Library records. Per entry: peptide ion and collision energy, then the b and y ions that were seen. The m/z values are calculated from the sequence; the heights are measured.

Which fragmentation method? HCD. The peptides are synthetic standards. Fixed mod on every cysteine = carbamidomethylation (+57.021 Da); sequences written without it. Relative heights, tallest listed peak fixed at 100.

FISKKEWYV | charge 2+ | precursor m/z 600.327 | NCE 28
118.086	4 [y1]
261.160	36 [b2]
281.150	27 [y2]
348.192	4 [b3]
460.255	2 [b7^2]
470.250	22 [y7^2]
526.792	18 [y8^2]
541.787	20 [b8^2]
604.382	4 [b5]
724.366	11 [y5]
733.424	11 [b6]
852.461	9 [y6]
919.504	18 [b7]
939.493	100 [y7]
1052.578	7 [y8]
1082.567	7 [b8]

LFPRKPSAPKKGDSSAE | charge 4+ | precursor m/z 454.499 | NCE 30
148.060	100 [y1]
219.098	15 [y2]
261.160	29 [b2]
459.730	2 [y9^2]
474.945	3 [b13^3]
503.956	6 [b14^3]
518.946	35 [y15^3]
532.967	22 [b15^3]
556.646	30 [b16^3]
561.843	1 [b10^2]
567.969	6 [y16^3]
642.409	4 [b5]
711.914	2 [b13^2]
755.430	3 [b14^2]
777.915	12 [y15^2]
798.946	3 [b15^2]
897.531	4 [b8]

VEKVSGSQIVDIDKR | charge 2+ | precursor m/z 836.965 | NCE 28
175.119	17 [y1]
229.118	8 [b2]
303.214	100 [y2]
357.213	25 [b3]
418.241	8 [y3]
456.282	58 [b4]
531.325	25 [y4]
543.314	12 [b5]
600.335	4 [b6]
646.352	17 [y5]
658.862	8 [y12^2]
687.367	4 [b7]
722.910	71 [y13^2]
745.420	17 [y6]
787.431	21 [y14^2]
815.426	8 [b8]
858.504	17 [y7]
928.510	8 [b9]
986.563	8 [y8]
1027.578	8 [b10]
1073.595	12 [y9]
1130.616	33 [y10]
1142.605	17 [b11]
1217.648	88 [y11]
1316.717	33 [y12]
1370.716	25 [b13]

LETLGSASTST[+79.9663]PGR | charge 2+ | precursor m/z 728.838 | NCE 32
175.119	22 [y1]
243.134	76 [b2]
329.193	100 [y3]
344.182	49 [b3]
597.239	6 [y5]
698.287	15 [y6]
785.319	25 [y7]
856.356	24 [y8]
943.388	27 [y9]
1000.410	79 [y10]
1113.494	10 [y11]
1214.541	16 [y12]

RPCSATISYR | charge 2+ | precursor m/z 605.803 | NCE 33
175.119	100 [y1]
425.214	5 [y3]
437.216	8 [b8^2]
479.227	6 [y8^2]
527.753	32 [y9^2]
538.298	9 [y4]
639.346	6 [y5]
673.309	20 [b6]
710.383	8 [y6]
786.393	29 [b7]
797.415	14 [y7]
873.425	35 [b8]
957.446	15 [y8]
1036.488	29 [b9]
1054.499	72 [y9]

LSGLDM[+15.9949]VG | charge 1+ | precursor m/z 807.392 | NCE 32
201.123	36 [b2]
258.145	100 [b3]
322.143	81 [y3]
371.229	22 [b4]
437.170	43 [y4]
486.256	88 [b5]
633.291	70 [b6]
694.308	16 [y7]
732.360	39 [b7]